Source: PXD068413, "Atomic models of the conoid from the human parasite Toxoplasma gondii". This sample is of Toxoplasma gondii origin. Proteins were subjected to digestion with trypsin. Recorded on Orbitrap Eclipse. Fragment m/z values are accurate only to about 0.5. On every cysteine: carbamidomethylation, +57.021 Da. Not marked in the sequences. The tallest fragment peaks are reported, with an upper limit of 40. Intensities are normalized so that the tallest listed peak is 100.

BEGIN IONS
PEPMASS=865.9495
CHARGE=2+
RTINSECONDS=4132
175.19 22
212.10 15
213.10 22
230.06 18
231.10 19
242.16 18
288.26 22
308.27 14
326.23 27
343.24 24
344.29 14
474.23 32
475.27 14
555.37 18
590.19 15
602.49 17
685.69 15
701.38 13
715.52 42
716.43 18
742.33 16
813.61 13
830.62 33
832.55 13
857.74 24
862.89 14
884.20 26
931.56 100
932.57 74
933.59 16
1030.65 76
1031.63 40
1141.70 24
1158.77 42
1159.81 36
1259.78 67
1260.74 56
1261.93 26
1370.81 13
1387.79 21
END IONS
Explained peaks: {"y1": 175.19, "b2-H2O": 213.10, "b2": 231.10, "y2": 288.26, "b3-H2O": 326.23, "b3": 344.29, "y4": 474.23, "y4+i": 475.27, "b5-H2O": 555.37, "y5": 602.49, "b6": 701.38, "y6": 715.52, "y6+i": 716.43, "y7": 830.62, "y8": 931.56, "y8+i": 932.57, "y9": 1030.65, "y9+i": 1031.63, "y10-NH3": 1141.70, "y10": 1158.77, "y10+i": 1159.81, "y11": 1259.78, "y11+i": 1260.74, "y12-NH3": 1370.81, "y12": 1387.79}
Possible sequences:
- ETLQTQVTDLQGELR (confidence 99%)
Modifications: none | Elemental formula: C72H123N21O28 | Calculated monoisotopic mass: 1729.8846 Da | Matched intensity: 76% | Bond coverage: 12 of 14 | Protein match: G protein gamma domain-containing protein (TGME49_252880, S8FDT0) | Protein positions: 2642-2656 | Residues whose order the peaks leave open: E1-T2, G12-E13